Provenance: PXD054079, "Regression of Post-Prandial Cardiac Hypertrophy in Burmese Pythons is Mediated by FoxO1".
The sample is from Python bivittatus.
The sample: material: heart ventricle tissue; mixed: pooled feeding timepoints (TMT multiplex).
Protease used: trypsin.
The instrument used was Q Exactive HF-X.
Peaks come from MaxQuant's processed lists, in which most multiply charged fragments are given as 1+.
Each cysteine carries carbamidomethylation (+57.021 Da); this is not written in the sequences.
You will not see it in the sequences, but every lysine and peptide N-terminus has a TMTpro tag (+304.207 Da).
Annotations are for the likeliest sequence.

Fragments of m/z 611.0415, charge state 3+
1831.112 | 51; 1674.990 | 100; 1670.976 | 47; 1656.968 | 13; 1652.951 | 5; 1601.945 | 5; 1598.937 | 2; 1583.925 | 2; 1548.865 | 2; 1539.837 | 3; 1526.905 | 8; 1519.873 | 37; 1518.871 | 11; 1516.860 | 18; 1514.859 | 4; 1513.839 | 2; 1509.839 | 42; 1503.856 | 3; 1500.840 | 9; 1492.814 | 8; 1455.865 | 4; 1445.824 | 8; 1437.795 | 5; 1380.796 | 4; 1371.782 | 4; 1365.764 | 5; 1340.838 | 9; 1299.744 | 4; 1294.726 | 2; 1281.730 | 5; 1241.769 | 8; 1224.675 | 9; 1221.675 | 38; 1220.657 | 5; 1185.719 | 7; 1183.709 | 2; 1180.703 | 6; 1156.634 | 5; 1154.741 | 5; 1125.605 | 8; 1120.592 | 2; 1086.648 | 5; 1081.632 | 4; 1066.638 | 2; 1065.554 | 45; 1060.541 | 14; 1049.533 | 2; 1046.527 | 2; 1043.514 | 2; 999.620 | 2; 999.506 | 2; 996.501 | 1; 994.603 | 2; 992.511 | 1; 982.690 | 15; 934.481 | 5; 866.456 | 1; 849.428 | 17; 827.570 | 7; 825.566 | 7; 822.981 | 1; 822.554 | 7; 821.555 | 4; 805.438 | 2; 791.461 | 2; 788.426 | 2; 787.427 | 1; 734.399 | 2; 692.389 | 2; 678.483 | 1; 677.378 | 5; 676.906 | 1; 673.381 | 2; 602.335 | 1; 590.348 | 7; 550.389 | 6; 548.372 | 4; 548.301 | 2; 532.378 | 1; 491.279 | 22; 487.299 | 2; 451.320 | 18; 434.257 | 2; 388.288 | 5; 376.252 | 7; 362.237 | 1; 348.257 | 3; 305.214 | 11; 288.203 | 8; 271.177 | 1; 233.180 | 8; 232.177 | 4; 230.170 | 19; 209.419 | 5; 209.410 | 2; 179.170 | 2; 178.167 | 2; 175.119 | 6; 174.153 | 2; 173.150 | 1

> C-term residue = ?
Residue: lysine (K).

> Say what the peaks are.
y1 +K at 451.320; y2 +V at 550.389; y3 +K at 982.690; y5 +GD at 1154.741; y6 +S at 1241.769; y7 +V at 1340.838; y8 +D at 1455.865; b1 +A at 376.252; b2 +D at 491.279; b3 +V at 590.348; b4 +S at 677.378; b5 +G at 734.399; b6 +D at 849.428; b7 +K at 1281.730; b8 +V at 1380.796; y2-18 at 532.378; a1 at 348.257; precursor at 1831.112; tag ion at 305.214

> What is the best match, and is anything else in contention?
ADVSGDKVK (99%)